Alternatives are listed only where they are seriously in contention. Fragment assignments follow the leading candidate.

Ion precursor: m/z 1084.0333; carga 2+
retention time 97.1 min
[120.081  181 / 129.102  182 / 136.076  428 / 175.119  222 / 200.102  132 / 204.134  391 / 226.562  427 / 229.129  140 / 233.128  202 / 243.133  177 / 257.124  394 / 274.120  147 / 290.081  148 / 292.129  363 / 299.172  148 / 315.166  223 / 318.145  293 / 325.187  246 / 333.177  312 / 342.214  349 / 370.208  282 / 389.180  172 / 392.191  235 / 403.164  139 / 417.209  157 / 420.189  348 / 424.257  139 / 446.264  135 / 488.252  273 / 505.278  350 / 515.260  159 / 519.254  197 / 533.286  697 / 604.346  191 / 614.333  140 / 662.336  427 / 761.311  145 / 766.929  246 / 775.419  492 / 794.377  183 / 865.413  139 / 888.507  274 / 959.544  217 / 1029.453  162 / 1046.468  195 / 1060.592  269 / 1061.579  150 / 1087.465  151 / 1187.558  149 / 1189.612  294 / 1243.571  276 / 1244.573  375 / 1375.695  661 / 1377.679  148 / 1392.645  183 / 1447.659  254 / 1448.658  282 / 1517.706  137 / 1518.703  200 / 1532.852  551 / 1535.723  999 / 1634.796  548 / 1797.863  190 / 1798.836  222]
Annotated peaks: 204.134 [y2]; 333.177 [y3]; 446.264 [y4]; 533.286 [y5]; 662.336 [y6]; 775.419 [y7]; 888.507 [y8]; 959.544 [y9]; 1060.592 [y10]; 1375.695 [y13]; 1535.723 [y14]; 1797.863 [y16]; 299.172 [b4]; 370.208 [b5]; 1392.645 [b14]; 129.102 [y1-H2O]; 315.166 [y3-H2O]; 1517.706 [y14-H2O]; 1518.703 [y14-NH3]; 515.260 [b6-H2O]; 614.333 [b7-H2O]; 342.214 [a5]; 200.102 [int(AGA)]; 243.133 [int(LE)]; 257.124 [int(GAGA)]; 292.129 [int(GAY)]; 136.076 [Y immonium]
Proposed peptide: LGAGAYVC(+57.02)GEETALLESIEGK
Certainty: near certain, 99%
Next best: none in contention
Modifications: carbamidomethylation on C8
Elemental formula: C93H151N23O34S
Precursor error: +0.3 ppm
Share of listed intensity explained: 50%
Source protein: NADH:ubiquinone oxidoreductase, NADH-binding (51 kD) subunit (Ferpe_1116, H9UCH4)
Organism: Fervidobacterium pennivorans
Observed mass: 2166.052 Da
Order taken from the database: L1-G4, Y6-V7, G9-E11, G20-K21

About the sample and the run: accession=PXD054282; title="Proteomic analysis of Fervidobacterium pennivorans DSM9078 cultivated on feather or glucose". The sample was prepared from Fervidobacterium pennivorans DSM 9078. Conditions of this sample: strain: DSM 9078; genome: CP003260. Digestion enzyme: trypsin. The mass spectrometer used for acquisition was Orbitrap Exploris 480.